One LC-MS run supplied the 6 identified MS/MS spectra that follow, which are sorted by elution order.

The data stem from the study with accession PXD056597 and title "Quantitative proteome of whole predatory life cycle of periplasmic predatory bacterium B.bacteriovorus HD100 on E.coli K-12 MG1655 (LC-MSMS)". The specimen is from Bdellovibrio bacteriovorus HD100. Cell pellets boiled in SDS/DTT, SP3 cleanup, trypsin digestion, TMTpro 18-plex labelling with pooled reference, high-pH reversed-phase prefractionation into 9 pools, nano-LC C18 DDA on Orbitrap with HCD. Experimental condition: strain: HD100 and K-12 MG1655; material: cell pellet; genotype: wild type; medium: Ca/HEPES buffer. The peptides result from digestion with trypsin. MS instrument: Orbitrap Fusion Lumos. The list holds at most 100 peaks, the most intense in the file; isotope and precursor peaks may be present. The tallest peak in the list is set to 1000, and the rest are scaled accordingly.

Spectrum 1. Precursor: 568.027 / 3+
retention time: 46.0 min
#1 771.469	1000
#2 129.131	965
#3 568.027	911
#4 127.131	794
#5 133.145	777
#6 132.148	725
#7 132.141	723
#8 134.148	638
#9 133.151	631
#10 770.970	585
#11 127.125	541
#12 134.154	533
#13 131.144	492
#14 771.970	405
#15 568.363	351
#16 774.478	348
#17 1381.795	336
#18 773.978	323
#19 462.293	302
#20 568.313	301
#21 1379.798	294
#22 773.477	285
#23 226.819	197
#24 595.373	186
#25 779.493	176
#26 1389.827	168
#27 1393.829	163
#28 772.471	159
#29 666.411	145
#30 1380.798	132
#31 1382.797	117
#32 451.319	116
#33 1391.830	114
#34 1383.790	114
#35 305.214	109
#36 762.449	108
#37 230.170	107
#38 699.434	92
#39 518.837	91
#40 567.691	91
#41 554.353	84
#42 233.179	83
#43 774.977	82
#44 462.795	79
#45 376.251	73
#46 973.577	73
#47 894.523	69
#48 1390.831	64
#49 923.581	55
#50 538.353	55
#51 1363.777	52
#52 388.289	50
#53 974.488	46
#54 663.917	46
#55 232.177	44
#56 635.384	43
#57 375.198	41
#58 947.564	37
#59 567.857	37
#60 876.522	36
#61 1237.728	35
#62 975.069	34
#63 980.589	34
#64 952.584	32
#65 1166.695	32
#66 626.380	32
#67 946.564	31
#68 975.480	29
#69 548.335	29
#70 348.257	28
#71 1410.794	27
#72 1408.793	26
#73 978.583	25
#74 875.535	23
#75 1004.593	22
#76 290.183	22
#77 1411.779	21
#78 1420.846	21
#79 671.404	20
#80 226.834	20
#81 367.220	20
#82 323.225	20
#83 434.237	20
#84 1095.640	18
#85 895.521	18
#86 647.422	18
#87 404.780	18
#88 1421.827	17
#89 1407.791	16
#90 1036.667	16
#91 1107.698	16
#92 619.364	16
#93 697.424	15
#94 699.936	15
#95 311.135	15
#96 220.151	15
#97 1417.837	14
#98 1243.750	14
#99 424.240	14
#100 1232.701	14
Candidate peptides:
1. [+304.2071]-AK[+304.2071]DLAGSK[+304.2071] [0.99]
Modifications: a TMTpro tag on the N-terminus, a TMTpro tag on K2 and a TMTpro tag on K8 | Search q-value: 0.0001
Explained peaks: 451.319: y(1) +K[+304.2071], 538.353: y(2) +S, 595.373: y(3) +G, 666.411: y(4) +A, 779.493: y(5) +L, 894.523: y(6) +D, 663.917: y(7) 2+ +K[+304.2071], 376.251: b(1) +[+304.2071]-A, 404.780: b(2) 2+ +K[+304.2071], 923.581: b(3) +D, 462.293: b(3) 2+, 1036.667: b(4) +L, 518.837: b(4) 2+, 1107.698: b(5) +A, 554.353: b(5) 2+, 626.380: b(7) 2+ +GS, 348.257: a(1), 568.027: prec 3+, 305.214: cleaved tag, 127.125: reporter, 127.131: reporter, 129.131: reporter, 131.144: reporter, 132.141: reporter, 132.148: reporter, 133.145: reporter, 133.151: reporter, 134.148: reporter, 134.154: reporter, 462.795: b(3) 2+ 13C, 568.363: prec 3+ 13C, 895.521: y(6) 13C

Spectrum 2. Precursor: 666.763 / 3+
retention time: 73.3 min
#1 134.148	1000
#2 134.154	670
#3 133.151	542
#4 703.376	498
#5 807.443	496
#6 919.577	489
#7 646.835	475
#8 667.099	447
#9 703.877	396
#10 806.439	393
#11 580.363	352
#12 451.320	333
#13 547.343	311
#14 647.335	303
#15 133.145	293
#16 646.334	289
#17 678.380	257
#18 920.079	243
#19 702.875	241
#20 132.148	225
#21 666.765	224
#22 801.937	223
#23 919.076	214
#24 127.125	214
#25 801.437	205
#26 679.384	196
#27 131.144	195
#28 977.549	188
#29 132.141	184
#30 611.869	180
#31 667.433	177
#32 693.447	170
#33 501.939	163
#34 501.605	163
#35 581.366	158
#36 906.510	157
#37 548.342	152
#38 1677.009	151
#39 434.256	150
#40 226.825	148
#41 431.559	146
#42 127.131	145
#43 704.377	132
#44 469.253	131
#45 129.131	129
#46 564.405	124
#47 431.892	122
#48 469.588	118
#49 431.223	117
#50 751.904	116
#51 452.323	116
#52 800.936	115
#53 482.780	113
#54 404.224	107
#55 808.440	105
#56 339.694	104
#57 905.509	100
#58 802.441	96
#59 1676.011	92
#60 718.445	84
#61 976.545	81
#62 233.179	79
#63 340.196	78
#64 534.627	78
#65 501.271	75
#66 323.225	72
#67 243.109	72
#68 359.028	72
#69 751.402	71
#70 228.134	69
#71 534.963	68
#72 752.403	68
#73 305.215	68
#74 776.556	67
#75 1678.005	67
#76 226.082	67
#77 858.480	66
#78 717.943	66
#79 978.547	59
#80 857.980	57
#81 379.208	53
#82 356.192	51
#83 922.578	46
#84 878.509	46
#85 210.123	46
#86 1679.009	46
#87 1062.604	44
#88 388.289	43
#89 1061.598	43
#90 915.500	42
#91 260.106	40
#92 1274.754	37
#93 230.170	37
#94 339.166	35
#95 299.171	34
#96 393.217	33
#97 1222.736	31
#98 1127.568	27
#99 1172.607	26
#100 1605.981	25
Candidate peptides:
1. [+304.2071]-EK[+304.2071]LQDLVLK[+304.2071] [0.90]
Modifications: a TMTpro tag on the N-terminus, a TMTpro tag on K2 and a TMTpro tag on K9 | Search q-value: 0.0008
Explained peaks: 451.320: y(1) +K[+304.2071], 564.405: y(2) +L, 776.556: y(4) +LV, 434.256: b(1) +[+304.2071]-E, 1222.736: b(5), 611.869: b(5) 2+, 717.943: b(7) 2+ +LV, 666.765: prec 3+, 305.215: cleaved tag, 127.125: reporter, 127.131: reporter, 129.131: reporter, 131.144: reporter, 132.141: reporter, 132.148: reporter, 133.145: reporter, 133.151: reporter, 134.148: reporter, 134.154: reporter, 452.323: y(1) 13C, 667.099: prec 3+ 13C, 667.433: prec 3+ 13C2, 718.445: b(7) 2+ 13C

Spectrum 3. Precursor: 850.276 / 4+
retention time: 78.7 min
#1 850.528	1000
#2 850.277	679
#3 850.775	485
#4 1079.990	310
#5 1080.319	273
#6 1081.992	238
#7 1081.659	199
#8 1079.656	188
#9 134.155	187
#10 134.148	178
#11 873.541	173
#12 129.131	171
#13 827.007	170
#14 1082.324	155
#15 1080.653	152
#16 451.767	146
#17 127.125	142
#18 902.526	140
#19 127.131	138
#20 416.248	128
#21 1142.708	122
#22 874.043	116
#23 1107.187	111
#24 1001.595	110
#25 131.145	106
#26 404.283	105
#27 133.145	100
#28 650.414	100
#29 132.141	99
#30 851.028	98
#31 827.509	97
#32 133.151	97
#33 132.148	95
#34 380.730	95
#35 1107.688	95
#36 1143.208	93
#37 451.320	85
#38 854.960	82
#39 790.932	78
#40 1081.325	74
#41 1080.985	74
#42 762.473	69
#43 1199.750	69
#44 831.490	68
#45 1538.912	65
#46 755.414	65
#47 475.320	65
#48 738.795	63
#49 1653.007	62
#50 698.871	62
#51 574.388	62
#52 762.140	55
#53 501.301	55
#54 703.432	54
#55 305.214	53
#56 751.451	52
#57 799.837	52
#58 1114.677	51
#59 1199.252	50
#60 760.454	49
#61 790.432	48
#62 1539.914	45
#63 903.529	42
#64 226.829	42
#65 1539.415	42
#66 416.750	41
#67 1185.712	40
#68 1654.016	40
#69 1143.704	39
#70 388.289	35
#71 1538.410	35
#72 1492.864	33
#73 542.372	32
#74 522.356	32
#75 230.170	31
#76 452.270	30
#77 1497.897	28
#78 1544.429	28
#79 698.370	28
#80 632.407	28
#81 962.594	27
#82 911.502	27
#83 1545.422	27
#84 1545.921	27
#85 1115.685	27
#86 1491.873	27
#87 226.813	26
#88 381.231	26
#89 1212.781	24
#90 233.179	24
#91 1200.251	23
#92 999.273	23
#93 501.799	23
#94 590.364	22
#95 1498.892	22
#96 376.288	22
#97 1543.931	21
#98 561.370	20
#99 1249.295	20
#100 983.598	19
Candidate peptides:
1. [+304.2071]-VAVEGAAVIAGAK[+304.2071]PTEIESLK[+304.2071]K[+304.2071] [0.99]
Modifications: a TMTpro tag on the N-terminus, a TMTpro tag on K13, a TMTpro tag on K21 and a TMTpro tag on K22 | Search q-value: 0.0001
Explained peaks: 451.320: y(1) +K[+304.2071], 542.372: y(4) 2+ +SLK[+304.2071], 1212.781: y(5) +E, 1653.007: y(9), 827.007: y(9) 2+, 1107.187: y(12) 2+ +GAK[+304.2071], 1142.708: y(13) 2+ +A, 762.140: y(13) 3+, 1199.252: y(14) 2+ +I, 799.837: y(14) 3+, 1497.897: y(21) 2+, 404.283: b(1) +[+304.2071]-V, 475.320: b(2) +A, 574.388: b(3) +V, 703.432: b(4) +E, 760.454: b(5) +G, 831.490: b(6) +A, 902.526: b(7) +A, 1001.595: b(8) +V, 1114.677: b(9) +I, 1185.712: b(10) +A, 873.541: b(13) 2+ +GAK[+304.2071], 376.288: a(1), 850.277: prec 4+, 561.370: int. GAK[+304.2071], 632.407: int. AGAK[+304.2071], 762.473: int. ESLK[+304.2071], 305.214: cleaved tag, 127.125: reporter, 127.131: reporter, 129.131: reporter, 131.145: reporter, 132.141: reporter, 132.148: reporter, 133.145: reporter, 133.151: reporter, 134.148: reporter, 134.155: reporter, 827.509: y(9) 2+ 13C, 850.528: prec 4+ 13C, 850.775: prec 4+ 13C2, 851.028: prec 4+ 13C3, 874.043: b(13) 2+ 13C, 903.529: b(7) 13C, 1107.688: y(12) 2+ 13C, 1115.685: b(9) 13C, 1143.208: y(13) 2+ 13C, 1143.704: y(13) 2+ 13C2, 1199.750: y(14) 2+ 13C, 1200.251: y(14) 2+ 13C2, 1654.016: y(9) 13C

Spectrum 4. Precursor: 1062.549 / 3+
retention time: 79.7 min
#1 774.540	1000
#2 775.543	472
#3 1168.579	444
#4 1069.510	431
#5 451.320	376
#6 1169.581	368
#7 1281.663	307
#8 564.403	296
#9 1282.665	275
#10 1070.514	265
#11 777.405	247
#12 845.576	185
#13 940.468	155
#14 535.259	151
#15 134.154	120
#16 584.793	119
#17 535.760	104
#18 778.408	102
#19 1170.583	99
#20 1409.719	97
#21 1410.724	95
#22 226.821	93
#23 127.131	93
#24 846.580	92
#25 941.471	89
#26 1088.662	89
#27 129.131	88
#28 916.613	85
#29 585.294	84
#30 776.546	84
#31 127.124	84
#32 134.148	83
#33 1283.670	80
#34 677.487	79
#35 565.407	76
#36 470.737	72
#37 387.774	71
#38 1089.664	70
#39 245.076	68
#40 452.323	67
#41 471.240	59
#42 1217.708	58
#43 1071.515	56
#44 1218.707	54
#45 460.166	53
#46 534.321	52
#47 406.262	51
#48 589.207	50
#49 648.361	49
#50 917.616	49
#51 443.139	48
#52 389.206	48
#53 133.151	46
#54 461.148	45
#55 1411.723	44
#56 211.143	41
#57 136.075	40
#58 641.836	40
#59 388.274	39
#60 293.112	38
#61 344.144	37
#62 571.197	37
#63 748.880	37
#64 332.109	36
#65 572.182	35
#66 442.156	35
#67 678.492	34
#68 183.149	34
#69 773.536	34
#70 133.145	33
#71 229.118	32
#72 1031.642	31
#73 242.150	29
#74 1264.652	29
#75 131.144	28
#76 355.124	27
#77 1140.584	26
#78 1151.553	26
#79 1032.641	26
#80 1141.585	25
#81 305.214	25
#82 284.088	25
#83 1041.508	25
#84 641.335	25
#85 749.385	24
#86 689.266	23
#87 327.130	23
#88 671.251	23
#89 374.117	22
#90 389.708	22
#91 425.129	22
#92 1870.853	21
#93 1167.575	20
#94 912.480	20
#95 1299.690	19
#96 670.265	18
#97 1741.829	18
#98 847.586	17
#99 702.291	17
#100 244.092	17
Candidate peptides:
1. [+304.2071]-TQNEYEVIQSEDEVEGDAAPLLK[+304.2071] [0.99]
Modifications: a TMTpro tag on the N-terminus and a TMTpro tag on K23 | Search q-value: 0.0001
Explained peaks: 451.320: y(1) +K[+304.2071], 564.403: y(2) +L, 677.487: y(3) +L, 774.540: y(4) +P, 387.774: y(4) 2+, 845.576: y(5) +A, 916.613: y(6) +A, 1031.642: y(7) +D, 1088.662: y(8) +G, 1217.708: y(9) +E, 406.262: b(1) +[+304.2071]-T, 534.321: b(2) +Q, 648.361: b(3) +N, 777.405: b(4) +E, 940.468: b(5) +Y, 1069.510: b(6) +E, 1168.579: b(7) +V, 1281.663: b(8) +I, 1409.719: b(9) +Q, 1151.553: b(7)-NH3, 912.480: a(5), 1140.584: a(7), 183.149: int. PL-CO, 211.143: int. PL, 229.118: int. EV, 242.150: int. IQ, 244.092: int. NE, 245.076: int. ED, 293.112: int. EY, 332.109: int. SED, 344.144: int. DEV, 374.117: int. EDE, 460.166: int. QSED, 461.148: int. SEDE, 136.075: imm. Y, 305.214: cleaved tag, 127.124: reporter, 127.131: reporter, 129.131: reporter, 131.144: reporter, 133.145: reporter, 133.151: reporter, 134.148: reporter, 134.154: reporter, 388.274: y(4) 2+ 13C, 452.323: y(1) 13C, 565.407: y(2) 13C, 678.492: y(3) 13C, 775.543: y(4) 13C, 776.546: y(4) 13C2, 778.408: b(4) 13C, 846.580: y(5) 13C, 847.586: y(5) 13C2, 917.616: y(6) 13C, 941.471: b(5) 13C, 1032.641: y(7) 13C, 1070.514: b(6) 13C, 1071.515: b(6) 13C2, 1089.664: y(8) 13C, 1141.585: a(7) 13C, 1169.581: b(7) 13C, 1170.583: b(7) 13C2, 1218.707: y(9) 13C, 1282.665: b(8) 13C, 1283.670: b(8) 13C2, 1410.724: b(9) 13C, 1411.723: b(9) 13C2

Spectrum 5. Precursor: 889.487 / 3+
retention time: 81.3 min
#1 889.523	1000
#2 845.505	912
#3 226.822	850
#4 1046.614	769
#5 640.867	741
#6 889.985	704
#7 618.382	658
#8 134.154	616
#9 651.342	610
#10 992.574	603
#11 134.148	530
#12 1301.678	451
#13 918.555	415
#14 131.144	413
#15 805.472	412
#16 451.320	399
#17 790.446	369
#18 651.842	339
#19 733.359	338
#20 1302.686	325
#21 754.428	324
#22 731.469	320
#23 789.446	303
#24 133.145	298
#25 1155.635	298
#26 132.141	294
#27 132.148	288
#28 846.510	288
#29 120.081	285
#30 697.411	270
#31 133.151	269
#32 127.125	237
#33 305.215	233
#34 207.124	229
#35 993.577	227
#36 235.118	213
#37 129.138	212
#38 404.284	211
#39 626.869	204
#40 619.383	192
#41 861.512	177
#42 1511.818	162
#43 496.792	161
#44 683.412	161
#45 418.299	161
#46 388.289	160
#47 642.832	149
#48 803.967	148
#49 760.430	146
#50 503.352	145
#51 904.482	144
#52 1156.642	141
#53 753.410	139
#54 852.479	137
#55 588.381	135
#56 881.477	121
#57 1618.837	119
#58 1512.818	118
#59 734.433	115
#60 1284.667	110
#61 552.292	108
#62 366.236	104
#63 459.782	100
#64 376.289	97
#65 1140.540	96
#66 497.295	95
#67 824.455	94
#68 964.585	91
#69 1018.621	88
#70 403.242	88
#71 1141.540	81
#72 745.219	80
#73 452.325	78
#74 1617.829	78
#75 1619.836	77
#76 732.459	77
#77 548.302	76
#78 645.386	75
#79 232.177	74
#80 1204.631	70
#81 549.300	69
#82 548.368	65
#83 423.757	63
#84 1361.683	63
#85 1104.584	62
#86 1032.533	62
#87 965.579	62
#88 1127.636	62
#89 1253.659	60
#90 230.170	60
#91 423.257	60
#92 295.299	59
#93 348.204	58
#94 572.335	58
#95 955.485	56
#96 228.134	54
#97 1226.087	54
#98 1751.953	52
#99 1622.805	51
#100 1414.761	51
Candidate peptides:
1. [+304.2071]-VVDINFYPIPTAQDSNHK[+304.2071] [0.99]
Modifications: a TMTpro tag on the N-terminus and a TMTpro tag on K18 | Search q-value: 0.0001
Explained peaks: 451.320: y(1) +K[+304.2071], 588.381: y(2) +H, 904.482: y(5) +DSN, 1032.533: y(6) +Q, 552.292: y(7) 2+ +A, 1204.631: y(8) +T, 1301.678: y(9) +P, 651.342: y(9) 2+, 1414.761: y(10) +I, 1511.818: y(11) +P, 404.284: b(1) +[+304.2071]-V, 503.352: b(2) +V, 618.382: b(3) +D, 731.469: b(4) +I, 845.505: b(5) +N, 992.574: b(6) +F, 1155.635: b(7) +Y, 642.832: y(9)-NH3 2+, 376.289: a(1), 964.585: a(6), 1127.636: a(7), 228.134: int. IN, 120.081: imm. F, 305.215: cleaved tag, 127.125: reporter, 129.138: reporter, 131.144: reporter, 132.141: reporter, 132.148: reporter, 133.145: reporter, 133.151: reporter, 134.148: reporter, 134.154: reporter, 452.325: y(1) 13C, 619.383: b(3) 13C, 651.842: y(9) 2+ 13C, 846.510: b(5) 13C, 993.577: b(6) 13C, 1156.642: b(7) 13C, 1302.686: y(9) 13C, 1512.818: y(11) 13C

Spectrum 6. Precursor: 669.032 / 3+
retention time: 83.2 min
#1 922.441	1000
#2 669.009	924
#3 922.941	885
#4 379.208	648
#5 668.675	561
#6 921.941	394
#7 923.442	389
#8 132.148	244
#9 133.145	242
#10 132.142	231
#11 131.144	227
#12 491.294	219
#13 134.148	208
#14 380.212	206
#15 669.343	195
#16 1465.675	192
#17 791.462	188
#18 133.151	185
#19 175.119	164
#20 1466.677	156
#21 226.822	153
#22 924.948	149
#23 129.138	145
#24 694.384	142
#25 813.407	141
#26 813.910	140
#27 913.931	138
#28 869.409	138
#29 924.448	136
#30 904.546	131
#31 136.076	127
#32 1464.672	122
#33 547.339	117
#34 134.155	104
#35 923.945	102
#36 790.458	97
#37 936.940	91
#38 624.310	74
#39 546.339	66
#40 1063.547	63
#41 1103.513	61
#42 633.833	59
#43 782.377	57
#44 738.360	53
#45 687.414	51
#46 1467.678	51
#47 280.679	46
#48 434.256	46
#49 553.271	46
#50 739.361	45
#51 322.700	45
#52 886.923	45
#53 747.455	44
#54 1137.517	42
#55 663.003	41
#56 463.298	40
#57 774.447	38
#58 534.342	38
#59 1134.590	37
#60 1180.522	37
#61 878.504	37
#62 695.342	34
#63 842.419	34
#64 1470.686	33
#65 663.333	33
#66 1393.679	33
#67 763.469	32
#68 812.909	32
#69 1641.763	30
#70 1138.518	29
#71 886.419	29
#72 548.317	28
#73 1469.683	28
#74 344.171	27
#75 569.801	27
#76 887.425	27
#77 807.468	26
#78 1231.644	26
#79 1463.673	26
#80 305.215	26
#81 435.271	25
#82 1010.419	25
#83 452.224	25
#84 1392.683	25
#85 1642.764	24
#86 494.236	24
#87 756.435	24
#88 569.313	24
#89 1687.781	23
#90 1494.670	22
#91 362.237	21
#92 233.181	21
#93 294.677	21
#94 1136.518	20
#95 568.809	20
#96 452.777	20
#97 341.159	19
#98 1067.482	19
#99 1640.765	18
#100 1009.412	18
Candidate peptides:
1. [+304.2071]-WPVSPASNDNVVFLR [0.90]
Modifications: a TMTpro tag on the N-terminus | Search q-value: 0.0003
Explained peaks: 175.119: y(1) +R, 435.271: y(3) +FL, 534.342: y(4) +V, 747.455: y(6) +NV, 1063.547: y(9) +SND, 1134.590: y(10) +A, 1231.644: y(11) +P, 491.294: b(1) +[+304.2071]-W, 687.414: b(3) +PV, 774.447: b(4) +S, 756.435: b(4)-H2O, 463.298: a(1), 305.215: cleaved tag, 129.138: reporter, 131.144: reporter, 132.142: reporter, 132.148: reporter, 133.145: reporter, 133.151: reporter, 134.148: reporter, 134.155: reporter
Another precursor seems to contribute: [+304.2071]-EIPFLYASSAATYGGR (3+), giving 452.224: y(4), 547.339: b(2), 553.271: y(5), 624.310: y(6), 695.342: y(7), 782.377: y(8), 791.462: b(4), 869.409: y(9), 904.546: b(5), 1103.513: y(11)